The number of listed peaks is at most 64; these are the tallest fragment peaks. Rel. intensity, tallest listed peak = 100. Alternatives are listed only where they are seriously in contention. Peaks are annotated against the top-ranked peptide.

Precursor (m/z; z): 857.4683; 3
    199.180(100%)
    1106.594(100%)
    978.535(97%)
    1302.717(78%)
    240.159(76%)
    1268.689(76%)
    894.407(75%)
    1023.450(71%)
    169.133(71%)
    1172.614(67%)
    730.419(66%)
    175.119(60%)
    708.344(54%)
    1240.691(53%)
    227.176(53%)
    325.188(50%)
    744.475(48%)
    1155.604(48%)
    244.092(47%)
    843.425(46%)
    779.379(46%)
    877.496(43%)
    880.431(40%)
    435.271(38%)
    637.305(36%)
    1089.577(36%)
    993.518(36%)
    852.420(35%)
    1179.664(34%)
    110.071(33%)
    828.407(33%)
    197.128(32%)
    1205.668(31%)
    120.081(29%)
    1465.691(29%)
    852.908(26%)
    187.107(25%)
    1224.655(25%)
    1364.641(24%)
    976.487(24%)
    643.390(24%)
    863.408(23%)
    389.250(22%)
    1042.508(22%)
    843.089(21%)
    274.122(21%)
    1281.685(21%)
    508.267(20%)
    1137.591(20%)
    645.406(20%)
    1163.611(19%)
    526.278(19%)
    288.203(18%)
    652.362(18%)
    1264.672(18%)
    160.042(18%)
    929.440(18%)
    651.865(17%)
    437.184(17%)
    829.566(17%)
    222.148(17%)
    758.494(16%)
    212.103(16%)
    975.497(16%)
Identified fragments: 175.119 [y_1 +R], 288.203 [y_2 +I], 643.390 [y_5 +NLQ], 730.419 [y_6 +S], 877.496 [y_7 +F], 978.535 [y_8 +T], 1106.594 [y_9 +Q], 1205.668 [y_10 +V], 1302.717 [y_11 +P], 651.865 [y_11++], 1172.614 [y_20++], 227.176 [b_2 +LL], 1155.604 [b_10], 1268.689 [b_11 +I], 1089.577 [y_9-NH3], 1163.611 [y_20-H2O++], 1137.591 [b_10-H2O], 199.180 [a_2], 1240.691 [a_11], 169.133 [internal PV-CO], 197.128 [internal PV], 244.092 [internal EN], 325.188 [internal PVQ], 120.081 [imm(F)], 652.362 [y_11++ isotope]
Rank 1: LLEGEENRITIPVQTFSNLQIR, 99%
Formula: C113H188N32O36 | Theoretical neutral mass: 2569.3864 Da | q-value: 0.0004 | Protein: Glial fibrillary acidic protein (GFAP, P14136) | Protein positions: 369-390 | Protein's organism: Homo sapiens | Neutral mass: 2569.383 Da | Order taken from the database: E3-T10, N18-Q20

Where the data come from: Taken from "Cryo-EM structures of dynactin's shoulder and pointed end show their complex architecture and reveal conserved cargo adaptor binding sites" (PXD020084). Source organism: Homo sapiens. Purified dynactin crosslinked with BS3, acetone precipitated, reduced, alkylated, Lys-C/trypsin digested; crosslinks enriched by SCX or peptide SEC fractionation; nanoLC on 50 cm EASY-Spray column, Orbitrap Fusion Lumos data-dependent acquisition. Conditions of this sample: run type: fraction series; material: purified dynactin complex from brain; treatment: BS3 crosslinking; dose: 1.5 mM BS3; time: 2 hours crosslinking at 4 °C; extract: peptide size exclusion crosslink enrichment; fraction: SEC fraction 10. The protein sample was treated with trypsin for digestion. The spectra were recorded on Orbitrap Fusion Lumos.